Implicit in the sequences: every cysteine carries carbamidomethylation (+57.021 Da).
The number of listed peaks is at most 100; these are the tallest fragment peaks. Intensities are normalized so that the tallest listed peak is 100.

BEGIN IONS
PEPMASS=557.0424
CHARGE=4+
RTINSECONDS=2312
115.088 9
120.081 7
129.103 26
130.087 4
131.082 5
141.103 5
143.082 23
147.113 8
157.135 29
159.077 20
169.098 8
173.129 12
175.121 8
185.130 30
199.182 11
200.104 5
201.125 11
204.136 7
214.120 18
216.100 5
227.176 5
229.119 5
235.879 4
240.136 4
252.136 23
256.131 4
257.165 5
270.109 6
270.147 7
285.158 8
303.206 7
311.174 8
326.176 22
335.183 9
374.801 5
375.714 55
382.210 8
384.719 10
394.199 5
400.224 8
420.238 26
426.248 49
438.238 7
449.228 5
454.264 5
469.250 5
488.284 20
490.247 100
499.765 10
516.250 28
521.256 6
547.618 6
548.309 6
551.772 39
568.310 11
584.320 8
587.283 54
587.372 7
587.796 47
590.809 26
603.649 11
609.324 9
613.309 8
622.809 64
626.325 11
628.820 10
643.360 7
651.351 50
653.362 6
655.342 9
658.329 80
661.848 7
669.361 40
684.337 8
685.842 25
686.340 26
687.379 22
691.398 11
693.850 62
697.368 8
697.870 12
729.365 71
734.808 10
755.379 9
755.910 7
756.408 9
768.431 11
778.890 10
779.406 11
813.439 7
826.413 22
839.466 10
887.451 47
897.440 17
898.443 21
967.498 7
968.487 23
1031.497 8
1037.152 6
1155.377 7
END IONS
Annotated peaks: internal AA-CO 115.088, internal AS-CO 131.082, internal PA-CO 141.103, internal AA 143.082, a2 157.135, internal AS 159.077, internal PA 169.098, internal TV-CO 173.129, y1 175.121, b2 185.130, internal AGA 200.104, internal TV 201.125, internal AAA 214.120, internal GAS 216.100, internal PAT-H2O 252.136, internal ASP 256.131, internal PAT 270.147, internal AAAA 285.158, b5-H2O 382.210, b5 400.224, y4-CH4SO 426.248, internal PKDP 438.238, y4 490.247, y10^2 516.250, y11^2 551.772, b7 568.310, y12^2 587.283, y13-CH4SO^2 590.809, y20^3 609.324, y13^2 622.809, y14-CH4SO^2 626.325, b8-H2O 651.351, y14^2 658.329, y15-CH4SO^2 661.848, b8 669.361, y15^2 693.850, y16-CH4SO^2 697.368, y16-CH4SO^2 isotope 697.870, y16^2 729.365, b9 768.431, y17^2 778.890, b10 839.466, y8 887.451, y10-CH4SO 967.498, y10 1031.497
Ranked matches:
1. LAGASPATVAAAAAAGSGPKDPM[Oxidation]AR	0.99
PTMs: oxidation on M23 | Formula: C93H157N29O32S | Theoretical neutral mass: 2224.1270 Da | Error: +6.0 ppm | Protein: Protein flightless-1 homolog (FLII, Q13045) | Organism: Homo sapiens

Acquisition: Taxonomy: Homo sapiens. Proteins were subjected to digestion with trypsin. The method of fragmentation was HCD.